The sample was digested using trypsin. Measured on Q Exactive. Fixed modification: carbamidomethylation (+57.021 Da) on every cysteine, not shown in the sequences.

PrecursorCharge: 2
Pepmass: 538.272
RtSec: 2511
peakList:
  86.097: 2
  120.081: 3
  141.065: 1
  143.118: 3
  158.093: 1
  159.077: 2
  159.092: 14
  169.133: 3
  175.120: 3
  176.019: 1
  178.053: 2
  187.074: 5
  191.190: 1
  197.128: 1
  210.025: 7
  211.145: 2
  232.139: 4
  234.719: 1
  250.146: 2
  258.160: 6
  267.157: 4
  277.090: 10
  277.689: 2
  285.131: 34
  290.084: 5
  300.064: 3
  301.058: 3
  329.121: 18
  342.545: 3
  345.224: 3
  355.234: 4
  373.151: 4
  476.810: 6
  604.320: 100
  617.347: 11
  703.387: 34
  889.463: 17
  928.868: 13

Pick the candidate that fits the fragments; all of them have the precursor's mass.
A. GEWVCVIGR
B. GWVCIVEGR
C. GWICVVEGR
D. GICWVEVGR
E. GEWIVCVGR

Choice A (GEWVCVIGR). Per candidate, the matched b and y ions number 8 for A, 2 for B, 2 for C, 2 for D and 6 for E.

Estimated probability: 0.99
Fragment matches:
| m/z | ion |
|---|---|
| 604.320 | y5 |
| 703.387 | y6 |
| 889.463 | y7 |
| 159.092 | Imm-W |
| 187.074 | b2 |
| 373.151 | b3 |
| 232.139 | y2 |
| 175.120 | y1 |
| 345.224 | y3 |
| 159.077 | a2 |
| 86.097 | Imm-L/I |
| 158.093 | y1-NH3 |